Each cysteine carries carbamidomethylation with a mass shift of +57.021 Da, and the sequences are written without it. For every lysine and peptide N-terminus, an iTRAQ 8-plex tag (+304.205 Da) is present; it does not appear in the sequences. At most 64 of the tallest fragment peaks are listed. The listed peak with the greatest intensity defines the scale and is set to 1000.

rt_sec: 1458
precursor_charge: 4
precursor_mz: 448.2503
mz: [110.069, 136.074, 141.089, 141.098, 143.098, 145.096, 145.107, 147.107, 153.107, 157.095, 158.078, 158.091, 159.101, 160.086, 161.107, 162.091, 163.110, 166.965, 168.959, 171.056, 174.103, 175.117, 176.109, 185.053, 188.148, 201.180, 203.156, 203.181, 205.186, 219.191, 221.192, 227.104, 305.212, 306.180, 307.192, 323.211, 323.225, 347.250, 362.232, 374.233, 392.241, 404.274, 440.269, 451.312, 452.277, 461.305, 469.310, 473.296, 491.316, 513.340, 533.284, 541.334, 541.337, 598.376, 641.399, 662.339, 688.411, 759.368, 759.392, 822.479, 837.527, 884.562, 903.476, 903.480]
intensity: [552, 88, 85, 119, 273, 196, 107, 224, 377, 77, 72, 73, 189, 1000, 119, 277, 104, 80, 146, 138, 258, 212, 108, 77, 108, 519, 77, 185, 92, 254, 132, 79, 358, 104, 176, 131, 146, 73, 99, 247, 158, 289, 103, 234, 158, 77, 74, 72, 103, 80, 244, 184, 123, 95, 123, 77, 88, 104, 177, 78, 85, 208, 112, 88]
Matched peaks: 158.091 = y1-NH3 | 175.117 = y1 | 305.212 = tag ion | 452.277 = b1 | 533.284 = y4 | 662.339 = y5 | 759.392 = y6
Peptide: FKM[Oxidation]PEMNIR - highly likely
Mods: oxidation on M3; Elemental formula: C65[13C]14H132N20[15N]2O20S2; Mass error: -6.6 ppm; Intensity explained: 12%; Cleavages seen: 5 of 8; Precursor neutral mass: 1788.972 Da; Stretches of unproven order: K2-M3, M6-I8

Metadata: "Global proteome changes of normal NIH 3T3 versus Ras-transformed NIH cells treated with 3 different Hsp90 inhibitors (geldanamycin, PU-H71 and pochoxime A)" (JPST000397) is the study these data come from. The specimen is from Mus musculus. Sample conditions: material: cultured fibroblast cells; time: 24 h treatment; medium: DMEM with 10% fetal bovine serum; mixed in run: normal NIH-3T3 and Ras-transformed NIH-3T3 cells treated with vehicle (DMSO), geldanamycin, PU-H71 or pochoxime A. Protease: trypsin. The instrument was TripleTOF 5600.